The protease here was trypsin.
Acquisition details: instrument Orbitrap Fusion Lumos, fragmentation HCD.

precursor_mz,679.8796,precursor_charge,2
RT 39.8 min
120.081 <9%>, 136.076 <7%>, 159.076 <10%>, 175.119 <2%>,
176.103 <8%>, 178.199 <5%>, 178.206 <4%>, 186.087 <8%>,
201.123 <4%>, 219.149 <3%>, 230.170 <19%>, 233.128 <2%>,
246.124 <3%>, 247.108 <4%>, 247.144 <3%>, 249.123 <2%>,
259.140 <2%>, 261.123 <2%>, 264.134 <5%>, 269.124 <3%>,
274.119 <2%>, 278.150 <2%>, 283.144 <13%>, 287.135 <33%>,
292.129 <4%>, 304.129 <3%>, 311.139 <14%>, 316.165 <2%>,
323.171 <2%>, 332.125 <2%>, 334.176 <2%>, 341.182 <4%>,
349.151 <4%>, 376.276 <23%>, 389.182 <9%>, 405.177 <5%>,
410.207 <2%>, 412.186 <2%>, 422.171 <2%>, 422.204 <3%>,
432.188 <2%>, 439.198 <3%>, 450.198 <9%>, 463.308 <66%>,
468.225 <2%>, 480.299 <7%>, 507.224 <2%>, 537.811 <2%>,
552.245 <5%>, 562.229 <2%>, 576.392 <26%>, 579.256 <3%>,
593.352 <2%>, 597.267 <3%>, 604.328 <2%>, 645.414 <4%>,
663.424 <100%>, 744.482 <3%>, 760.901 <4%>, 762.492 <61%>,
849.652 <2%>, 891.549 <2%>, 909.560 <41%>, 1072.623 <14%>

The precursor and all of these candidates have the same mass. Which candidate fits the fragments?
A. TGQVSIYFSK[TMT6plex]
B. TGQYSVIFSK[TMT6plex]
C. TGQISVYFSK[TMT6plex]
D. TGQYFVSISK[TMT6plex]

Candidate D, TGQYFVSISK[TMT6plex]. Number of matched b and y ions: 5 for A, 7 for B, 5 for C and 11 for D.

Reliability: 0.99
Matched peaks: Imm-F = 120.081, Imm-Y = 136.076, b2 = 159.076, internal GQ = 186.087, internal SI = 201.123, internal FV-CO = 219.149, cleaved tag = 230.170, internal FV = 247.144, a3 = 259.140, internal QY-CO = 264.134, b3-H2O = 269.124, internal YF-CO = 283.144, b3 = 287.135, internal QY = 292.129, internal YF = 311.139, internal FVS-H2O = 316.165, internal FVS = 334.176, internal GQY = 349.151, y1 = 376.276, internal YFV = 410.207, a4 = 422.204, b4-H2O = 432.188, internal QYF = 439.198, b4 = 450.198, y2 = 463.308, y3 = 576.392, b5-H2O = 579.256, b5 = 597.267, y4-H2O = 645.414, y4 = 663.424, y5-H2O = 744.482, y5 = 762.492, y6-H2O = 891.549, y6 = 909.560, y7 = 1072.623